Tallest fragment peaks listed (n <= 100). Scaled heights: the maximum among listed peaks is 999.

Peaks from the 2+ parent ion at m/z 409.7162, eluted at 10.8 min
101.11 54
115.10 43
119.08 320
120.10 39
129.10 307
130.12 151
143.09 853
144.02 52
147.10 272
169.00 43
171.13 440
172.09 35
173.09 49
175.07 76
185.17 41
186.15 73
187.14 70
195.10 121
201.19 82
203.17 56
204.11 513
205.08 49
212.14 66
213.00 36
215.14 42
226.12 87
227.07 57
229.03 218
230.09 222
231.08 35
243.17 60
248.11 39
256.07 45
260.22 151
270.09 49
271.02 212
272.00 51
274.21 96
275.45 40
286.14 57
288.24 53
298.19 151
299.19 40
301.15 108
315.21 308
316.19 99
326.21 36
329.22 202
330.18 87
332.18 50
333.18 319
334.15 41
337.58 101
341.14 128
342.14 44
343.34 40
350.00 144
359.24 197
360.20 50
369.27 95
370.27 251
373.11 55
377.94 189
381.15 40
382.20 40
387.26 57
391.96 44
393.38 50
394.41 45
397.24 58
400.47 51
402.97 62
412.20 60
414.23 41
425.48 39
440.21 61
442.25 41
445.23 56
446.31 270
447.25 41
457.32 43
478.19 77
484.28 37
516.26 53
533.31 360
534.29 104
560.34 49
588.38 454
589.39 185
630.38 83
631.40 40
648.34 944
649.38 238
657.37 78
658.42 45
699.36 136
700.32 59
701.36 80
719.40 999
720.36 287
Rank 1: VADSLEGK
P(correct): 99%
Matched intensity: 49% | Bond coverage: 7 of 7 | Order not shown by the fragments: none
Ion assignments: 147.10 y1 | 204.11 y2 | 333.18 y3 | 446.31 y4 | 533.31 y5 | 648.34 y6 | 719.40 y7 | 171.13 b2 | 286.14 b3 | 373.11 b4 | 129.10 y1-18 | 186.15 y2-18 | 315.21 y3-18 | 516.26 y5-17 | 701.36 y7-18 | 143.09 a2 | 447.25 y4 13C | 534.29 y5 13C | 649.38 y6 13C | 720.36 y7 13C

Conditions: Conditions of this sample: organism: Ruminiclostridium cellulolyticum + Desulfovibrio vulgaris + Methanospirillum hungatei + Methanosaeta concilii; strain: H10 + Hildenborough + JF-1 + GP6; material: cells (quad-culture cell pellet); medium: modified VM medium with 10 g/L cellulose. The peptides result from digestion with trypsin. These are HCD spectra acquired on LTQ Orbitrap Elite. Fragments were measured at unit resolution, so match them within 0.5 m/z.